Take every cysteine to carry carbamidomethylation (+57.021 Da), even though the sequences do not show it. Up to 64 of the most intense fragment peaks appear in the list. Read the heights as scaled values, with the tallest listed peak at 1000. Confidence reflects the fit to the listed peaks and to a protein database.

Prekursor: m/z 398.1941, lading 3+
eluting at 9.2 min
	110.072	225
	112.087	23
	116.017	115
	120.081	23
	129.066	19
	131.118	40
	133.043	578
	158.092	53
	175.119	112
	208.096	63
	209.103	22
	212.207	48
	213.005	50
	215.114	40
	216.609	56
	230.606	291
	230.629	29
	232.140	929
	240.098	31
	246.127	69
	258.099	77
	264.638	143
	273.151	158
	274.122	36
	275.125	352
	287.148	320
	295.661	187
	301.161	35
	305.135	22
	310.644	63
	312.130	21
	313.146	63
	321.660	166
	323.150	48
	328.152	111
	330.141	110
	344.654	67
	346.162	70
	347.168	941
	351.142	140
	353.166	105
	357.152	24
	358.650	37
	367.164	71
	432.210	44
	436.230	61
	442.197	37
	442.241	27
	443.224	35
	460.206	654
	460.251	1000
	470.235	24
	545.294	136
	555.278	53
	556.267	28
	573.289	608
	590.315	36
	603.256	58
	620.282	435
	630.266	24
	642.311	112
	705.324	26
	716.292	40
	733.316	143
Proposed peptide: HHANLCLN[+0.9840]GR
Reliability: near certain, 99%
Could also be: -
Modified residues: deamidation on N8
Chemical formula: C48H77N19O15S
Calculated monoisotopic mass: 1191.5567 Da
Mass error: +3.1 ppm
Share of listed intensity explained: 81%
Bonds covered: 8 of 9
From protein: Fibrillin-2 (FBN2, P35556)
Protein positions: 500-509
Precursor neutral mass: 1191.560 Da
Identified fragments:
mz,ion
175.119,y1
232.140,y2
347.168,y3
460.251,y4
230.629,y4++
620.282,y5
310.644,y5++
275.125,b2
346.162,b3
460.206,b4
230.606,b4++
573.289,b5
287.148,b5++
733.316,b6
367.164,b6++
158.092,y1-NH3
215.114,y2-NH3
330.141,y3-NH3
442.241,y4-H2O
443.224,y4-NH3
603.256,y5-NH3
328.152,b3-H2O
442.197,b4-H2O
555.278,b5-H2O
556.267,b5-NH3
716.292,b6-NH3
358.650,b6-NH3++
432.210,a4
545.294,a5
705.324,a6
209.103,int. HA
246.127,int. LC-CO
274.122,int. LC
436.230,int. HANL
110.072,immonium H
112.087,immonium R-NH3
133.043,immonium C(cam)

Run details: The sample was sourced from Homo sapiens. The sample: strain: U2OS; material: cells; method: Q Exactive HF; fraction: F5. The digestion used trypsin. Fragmented using HCD.